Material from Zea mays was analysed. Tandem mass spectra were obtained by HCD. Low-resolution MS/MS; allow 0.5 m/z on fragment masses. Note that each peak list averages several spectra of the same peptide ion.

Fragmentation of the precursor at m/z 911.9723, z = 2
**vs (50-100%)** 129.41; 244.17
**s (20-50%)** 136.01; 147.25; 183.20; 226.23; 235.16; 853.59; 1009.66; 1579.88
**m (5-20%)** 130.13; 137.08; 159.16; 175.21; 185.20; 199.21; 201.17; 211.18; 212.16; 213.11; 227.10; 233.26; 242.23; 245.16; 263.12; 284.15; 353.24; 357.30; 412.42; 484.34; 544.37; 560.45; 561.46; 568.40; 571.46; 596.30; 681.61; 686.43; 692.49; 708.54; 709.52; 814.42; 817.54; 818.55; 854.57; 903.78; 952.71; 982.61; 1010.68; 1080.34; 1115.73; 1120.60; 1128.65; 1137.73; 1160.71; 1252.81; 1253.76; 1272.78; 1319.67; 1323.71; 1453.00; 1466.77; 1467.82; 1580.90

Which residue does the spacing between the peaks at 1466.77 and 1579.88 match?
Delta = 113.11; match: leucine or isoleucine (L/I) (residue mass 113.08).

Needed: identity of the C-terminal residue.
Lysine, K.

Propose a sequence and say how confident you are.
#1 KLEEADQGPFFGFLPK 0.99

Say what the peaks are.
ion	m/z
y_2	244.17
y_9	1009.66
y_2-H2O	226.23
y_1	147.25
b_8-H2O	853.59
b_14	1579.88
y_11	1252.81
b_10	1115.73
b_6	686.43
b_12	1319.67
y_10	1137.73
y_5	561.46
b_13	1466.77
y_3	357.30
b_3-H2O	353.24
b_13 13C	1467.82
y_9 13C	1010.68
y_11 13C	1253.76
y_8	952.71
b_2	242.23
y_5-NH3	544.37
b_8-H2O 13C	854.57
y_6	708.54
b_5	571.46
b_7	814.42
b_14 13C	1580.90
y_12	1323.71

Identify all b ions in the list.
b2, b5, b6, b7, b10, b12, b13 and b14.

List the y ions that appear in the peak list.
y1, y2, y3, y5, y6, y8, y9, y10, y11 and y12.

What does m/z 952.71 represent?
mz=952.71; ion=y_8; description=the last 8 residues (PFFGFLPK), charge 1+